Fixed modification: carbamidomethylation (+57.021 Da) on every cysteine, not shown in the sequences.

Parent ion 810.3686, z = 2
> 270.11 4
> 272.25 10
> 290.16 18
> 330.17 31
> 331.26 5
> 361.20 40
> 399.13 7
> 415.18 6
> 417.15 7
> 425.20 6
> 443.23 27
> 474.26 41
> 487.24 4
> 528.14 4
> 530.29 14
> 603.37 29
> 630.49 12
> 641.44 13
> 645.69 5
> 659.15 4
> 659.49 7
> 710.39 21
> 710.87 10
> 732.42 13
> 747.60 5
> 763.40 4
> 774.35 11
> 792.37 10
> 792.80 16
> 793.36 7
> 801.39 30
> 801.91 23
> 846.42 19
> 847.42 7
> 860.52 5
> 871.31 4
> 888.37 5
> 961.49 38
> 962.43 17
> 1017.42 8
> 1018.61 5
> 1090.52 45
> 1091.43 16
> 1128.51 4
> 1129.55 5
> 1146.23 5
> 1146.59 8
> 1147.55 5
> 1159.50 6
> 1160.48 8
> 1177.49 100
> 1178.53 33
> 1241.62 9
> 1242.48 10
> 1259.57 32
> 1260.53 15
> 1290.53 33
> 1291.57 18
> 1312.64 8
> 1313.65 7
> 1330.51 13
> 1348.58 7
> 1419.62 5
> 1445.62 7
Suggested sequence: SLELSEDNEELADR
How sure: very high, 99%
Modified residues: none
Formula: C65H106N18O30
Bonds covered: 12 of 13
Protein match: Uncharacterized protein (AB1Y20_003966, A0AB34J8I8)
Position in protein: 97-110
Organism: Prymnesium parvum
Peaks accounted for:
y2 290.16
b3 330.17
y3 361.20
b4-H2O 425.20
b4 443.23
y4 474.26
b5 530.29
y5 603.37
b6-H2O 641.44
b6 659.49
y12++ 710.39
y6 732.42
b7 774.35
prec-H2O++ 801.39
y7 846.42
y7 13C 847.42
b8-NH3 871.31
b8 888.37
y8 961.49
y8 13C 962.43
b9 1017.42
b9 13C 1018.61
y9 1090.52
y9 13C 1091.43
b10-H2O 1128.51
b10-NH3 1129.55
b10 1146.59
b10 13C 1147.55
y10-H2O 1159.50
y10-NH3 1160.48
y10 1177.49
y10 13C 1178.53
b11-H2O 1241.62
b11-NH3 1242.48
b11 1259.57
b11 13C 1260.53
y11 1290.53
y11 13C 1291.57
b12-H2O 1312.64
b12 1330.51
y12 1419.62
b13 1445.62

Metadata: The material is from Prymnesium parvum. Bottom-up label-free proteomics of the haptophyte alga Prymnesium parvum strain 12B1, aimed at finding tryptic peptides that confirm expression of the putative giant PKZILLA polyketide synthase proteins. One cell pellet was digested and injected three times as technical replicates. The proteins had been digested by trypsin. Tandem mass spectra were obtained on Orbitrap Fusion by means of CID fragmentation. MS2 resolution: low (0.5 m/z tolerance).